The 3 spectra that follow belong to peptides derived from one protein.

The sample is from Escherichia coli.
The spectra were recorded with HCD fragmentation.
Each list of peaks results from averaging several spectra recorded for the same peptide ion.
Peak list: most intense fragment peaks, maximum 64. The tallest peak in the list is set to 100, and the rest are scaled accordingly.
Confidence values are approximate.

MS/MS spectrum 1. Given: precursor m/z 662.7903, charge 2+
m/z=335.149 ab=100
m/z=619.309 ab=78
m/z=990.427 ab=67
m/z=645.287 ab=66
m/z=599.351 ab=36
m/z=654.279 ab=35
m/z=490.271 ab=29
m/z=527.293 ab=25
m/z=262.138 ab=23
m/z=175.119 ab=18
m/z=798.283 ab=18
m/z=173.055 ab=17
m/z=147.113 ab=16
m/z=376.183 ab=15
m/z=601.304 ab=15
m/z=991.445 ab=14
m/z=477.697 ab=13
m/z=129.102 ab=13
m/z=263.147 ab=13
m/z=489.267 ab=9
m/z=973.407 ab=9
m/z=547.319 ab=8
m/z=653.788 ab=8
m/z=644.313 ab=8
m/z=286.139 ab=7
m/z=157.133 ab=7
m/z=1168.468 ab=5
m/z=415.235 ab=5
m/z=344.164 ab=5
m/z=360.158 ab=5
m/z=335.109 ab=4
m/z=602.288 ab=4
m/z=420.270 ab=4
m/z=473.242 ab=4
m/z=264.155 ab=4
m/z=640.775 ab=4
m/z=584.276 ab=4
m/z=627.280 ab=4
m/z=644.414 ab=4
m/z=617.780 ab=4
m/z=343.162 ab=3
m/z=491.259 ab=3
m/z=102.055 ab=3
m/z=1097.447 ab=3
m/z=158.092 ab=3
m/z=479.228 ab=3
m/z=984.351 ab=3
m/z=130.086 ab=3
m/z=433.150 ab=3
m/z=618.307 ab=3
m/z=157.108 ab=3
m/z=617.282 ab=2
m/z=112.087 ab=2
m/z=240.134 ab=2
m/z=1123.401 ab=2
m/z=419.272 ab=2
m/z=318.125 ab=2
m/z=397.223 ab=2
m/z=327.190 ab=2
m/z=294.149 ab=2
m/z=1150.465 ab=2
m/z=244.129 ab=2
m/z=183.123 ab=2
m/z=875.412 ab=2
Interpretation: RALADSC(+57.02)TDC(+57.02)R - 99%
Explained peaks:
m/z=335.149 ab=100 assignment=y2
m/z=619.309 ab=78 assignment=?
m/z=990.427 ab=67 assignment=b9
m/z=645.287 ab=66 assignment=?
m/z=599.351 ab=36 assignment=?
m/z=654.279 ab=35 assignment=precursor-NH3++
m/z=490.271 ab=29 assignment=?
m/z=527.293 ab=25 assignment=b5
m/z=262.138 ab=23 assignment=?
m/z=175.119 ab=18 assignment=y1
m/z=798.283 ab=18 assignment=y6
m/z=173.055 ab=17 assignment=?
m/z=147.113 ab=16 assignment=?
m/z=376.183 ab=15 assignment=?
m/z=601.304 ab=15 assignment=?
m/z=991.445 ab=14 assignment=b9 iso1
m/z=477.697 ab=13 assignment=?
m/z=129.102 ab=13 assignment=?
m/z=263.147 ab=13 assignment=?
m/z=489.267 ab=9 assignment=?
m/z=973.407 ab=9 assignment=b9-NH3
m/z=547.319 ab=8 assignment=?
m/z=653.788 ab=8 assignment=precursor-H2O++
m/z=644.313 ab=8 assignment=?
m/z=286.139 ab=7 assignment=?
m/z=157.133 ab=7 assignment=?
m/z=1168.468 ab=5 assignment=y10
m/z=415.235 ab=5 assignment=?
m/z=344.164 ab=5 assignment=?
m/z=360.158 ab=5 assignment=?
m/z=335.109 ab=4 assignment=?
m/z=602.288 ab=4 assignment=?
m/z=420.270 ab=4 assignment=?
m/z=473.242 ab=4 assignment=?
m/z=264.155 ab=4 assignment=b5++
m/z=640.775 ab=4 assignment=?
m/z=584.276 ab=4 assignment=?
m/z=627.280 ab=4 assignment=?
m/z=644.414 ab=4 assignment=?
m/z=617.780 ab=4 assignment=?
m/z=343.162 ab=3 assignment=?
m/z=491.259 ab=3 assignment=?
m/z=102.055 ab=3 assignment=?
m/z=1097.447 ab=3 assignment=y9
m/z=158.092 ab=3 assignment=y1-NH3
m/z=479.228 ab=3 assignment=?
m/z=984.351 ab=3 assignment=y8
m/z=130.086 ab=3 assignment=?
m/z=433.150 ab=3 assignment=y3-NH3
m/z=618.307 ab=3 assignment=?
m/z=157.108 ab=3 assignment=y1-H2O
m/z=617.282 ab=2 assignment=?
m/z=112.087 ab=2 assignment=imm(R-NH3)
m/z=240.134 ab=2 assignment=?
m/z=1123.401 ab=2 assignment=?
m/z=419.272 ab=2 assignment=?
m/z=318.125 ab=2 assignment=y2-NH3
m/z=397.223 ab=2 assignment=?
m/z=327.190 ab=2 assignment=?
m/z=294.149 ab=2 assignment=?
m/z=1150.465 ab=2 assignment=b10
m/z=244.129 ab=2 assignment=?
m/z=183.123 ab=2 assignment=?
m/z=875.412 ab=2 assignment=b8

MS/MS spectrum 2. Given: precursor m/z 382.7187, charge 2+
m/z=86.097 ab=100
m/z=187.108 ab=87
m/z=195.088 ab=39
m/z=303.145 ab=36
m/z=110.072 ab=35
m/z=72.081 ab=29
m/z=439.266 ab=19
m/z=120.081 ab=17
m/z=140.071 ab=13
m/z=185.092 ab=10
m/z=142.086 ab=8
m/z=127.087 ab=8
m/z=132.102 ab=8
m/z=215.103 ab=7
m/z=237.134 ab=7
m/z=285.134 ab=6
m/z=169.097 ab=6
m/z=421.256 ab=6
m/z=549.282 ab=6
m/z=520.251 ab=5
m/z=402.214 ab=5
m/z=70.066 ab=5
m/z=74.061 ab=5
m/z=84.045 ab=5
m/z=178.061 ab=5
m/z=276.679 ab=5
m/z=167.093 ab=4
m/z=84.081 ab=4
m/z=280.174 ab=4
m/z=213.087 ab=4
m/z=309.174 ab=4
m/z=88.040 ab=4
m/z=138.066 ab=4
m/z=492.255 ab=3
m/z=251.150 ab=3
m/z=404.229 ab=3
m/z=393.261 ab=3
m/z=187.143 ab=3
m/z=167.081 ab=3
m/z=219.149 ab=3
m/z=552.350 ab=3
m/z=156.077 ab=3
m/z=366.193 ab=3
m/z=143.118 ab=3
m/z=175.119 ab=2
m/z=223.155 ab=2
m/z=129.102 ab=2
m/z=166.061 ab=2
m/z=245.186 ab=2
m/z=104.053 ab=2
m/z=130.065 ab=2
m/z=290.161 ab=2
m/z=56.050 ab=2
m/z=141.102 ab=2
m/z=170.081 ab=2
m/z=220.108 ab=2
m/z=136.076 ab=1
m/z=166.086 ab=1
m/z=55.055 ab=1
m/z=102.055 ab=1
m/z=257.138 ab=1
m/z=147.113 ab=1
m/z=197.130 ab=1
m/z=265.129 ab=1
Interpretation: Q(-17.03)TLGHIL - 98%
Explained peaks:
m/z=86.097 ab=100 assignment=imm(L/I)
m/z=187.108 ab=87 assignment=?
m/z=195.088 ab=39 assignment=?
m/z=303.145 ab=36 assignment=?
m/z=110.072 ab=35 assignment=imm(H)
m/z=72.081 ab=29 assignment=?
m/z=439.266 ab=19 assignment=y4
m/z=120.081 ab=17 assignment=?
m/z=140.071 ab=13 assignment=?
m/z=185.092 ab=10 assignment=a2
m/z=142.086 ab=8 assignment=?
m/z=127.087 ab=8 assignment=?
m/z=132.102 ab=8 assignment=y1
m/z=215.103 ab=7 assignment=?
m/z=237.134 ab=7 assignment=?
m/z=285.134 ab=6 assignment=?
m/z=169.097 ab=6 assignment=?
m/z=421.256 ab=6 assignment=y4-H2O
m/z=549.282 ab=6 assignment=?
m/z=520.251 ab=5 assignment=b5
m/z=402.214 ab=5 assignment=?
m/z=70.066 ab=5 assignment=?
m/z=74.061 ab=5 assignment=imm(T)
m/z=84.045 ab=5 assignment=a1
m/z=178.061 ab=5 assignment=?
m/z=276.679 ab=5 assignment=y5++
m/z=167.093 ab=4 assignment=?
m/z=84.081 ab=4 assignment=?
m/z=280.174 ab=4 assignment=?
m/z=213.087 ab=4 assignment=b2
m/z=309.174 ab=4 assignment=?
m/z=88.040 ab=4 assignment=?
m/z=138.066 ab=4 assignment=?
m/z=492.255 ab=3 assignment=a5
m/z=251.150 ab=3 assignment=?
m/z=404.229 ab=3 assignment=?
m/z=393.261 ab=3 assignment=?
m/z=187.143 ab=3 assignment=?
m/z=167.081 ab=3 assignment=?
m/z=219.149 ab=3 assignment=?
m/z=552.350 ab=3 assignment=y5
m/z=156.077 ab=3 assignment=?
m/z=366.193 ab=3 assignment=?
m/z=143.118 ab=3 assignment=?
m/z=175.119 ab=2 assignment=?
m/z=223.155 ab=2 assignment=?
m/z=129.102 ab=2 assignment=?
m/z=166.061 ab=2 assignment=?
m/z=245.186 ab=2 assignment=y2
m/z=104.053 ab=2 assignment=?
m/z=130.065 ab=2 assignment=?
m/z=290.161 ab=2 assignment=?
m/z=56.050 ab=2 assignment=?
m/z=141.102 ab=2 assignment=?
m/z=170.081 ab=2 assignment=?
m/z=220.108 ab=2 assignment=?
m/z=136.076 ab=1 assignment=?
m/z=166.086 ab=1 assignment=?
m/z=55.055 ab=1 assignment=?
m/z=102.055 ab=1 assignment=?
m/z=257.138 ab=1 assignment=?
m/z=147.113 ab=1 assignment=?
m/z=197.130 ab=1 assignment=?
m/z=265.129 ab=1 assignment=?

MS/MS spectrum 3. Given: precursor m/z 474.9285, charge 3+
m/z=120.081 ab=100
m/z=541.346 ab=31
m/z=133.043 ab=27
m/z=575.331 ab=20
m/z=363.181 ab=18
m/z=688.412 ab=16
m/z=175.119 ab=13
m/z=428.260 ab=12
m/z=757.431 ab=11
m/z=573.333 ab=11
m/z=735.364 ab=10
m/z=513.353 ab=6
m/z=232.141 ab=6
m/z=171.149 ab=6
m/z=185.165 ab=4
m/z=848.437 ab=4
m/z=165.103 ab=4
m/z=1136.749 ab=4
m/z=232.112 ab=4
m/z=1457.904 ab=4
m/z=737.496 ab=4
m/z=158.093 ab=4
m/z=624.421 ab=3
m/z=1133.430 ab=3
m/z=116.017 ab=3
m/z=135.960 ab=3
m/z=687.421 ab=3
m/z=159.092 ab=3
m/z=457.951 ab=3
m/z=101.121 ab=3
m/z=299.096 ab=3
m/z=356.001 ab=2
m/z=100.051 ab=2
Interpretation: RALSLFC(+57.02)VIMGR - 99%
Explained peaks:
m/z=120.081 ab=100 assignment=imm(F)
m/z=541.346 ab=31 assignment=b5
m/z=133.043 ab=27 assignment=imm(C(cam))
m/z=575.331 ab=20 assignment=y5
m/z=363.181 ab=18 assignment=y3
m/z=688.412 ab=16 assignment=b6
m/z=175.119 ab=13 assignment=y1
m/z=428.260 ab=12 assignment=b4
m/z=757.431 ab=11 assignment=?
m/z=573.333 ab=11 assignment=?
m/z=735.364 ab=10 assignment=y6
m/z=513.353 ab=6 assignment=a5
m/z=232.141 ab=6 assignment=y2
m/z=171.149 ab=6 assignment=?
m/z=185.165 ab=4 assignment=?
m/z=848.437 ab=4 assignment=b7
m/z=165.103 ab=4 assignment=?
m/z=1136.749 ab=4 assignment=?
m/z=232.112 ab=4 assignment=?
m/z=1457.904 ab=4 assignment=?
m/z=737.496 ab=4 assignment=?
m/z=158.093 ab=4 assignment=y1-NH3
m/z=624.421 ab=3 assignment=?
m/z=1133.430 ab=3 assignment=?
m/z=116.017 ab=3 assignment=?
m/z=135.960 ab=3 assignment=?
m/z=687.421 ab=3 assignment=?
m/z=159.092 ab=3 assignment=?
m/z=457.951 ab=3 assignment=?
m/z=101.121 ab=3 assignment=?
m/z=299.096 ab=3 assignment=?
m/z=356.001 ab=2 assignment=?
m/z=100.051 ab=2 assignment=?

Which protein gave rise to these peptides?
Glucokinase (glk, P0A6V8).

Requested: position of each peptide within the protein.
RALADSCTDCR (221-231), RALSLFCVIMGR (232-243), QTLGHIL (315-321).

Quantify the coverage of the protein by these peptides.
Sequence coverage is 9% (30 of 321 residues).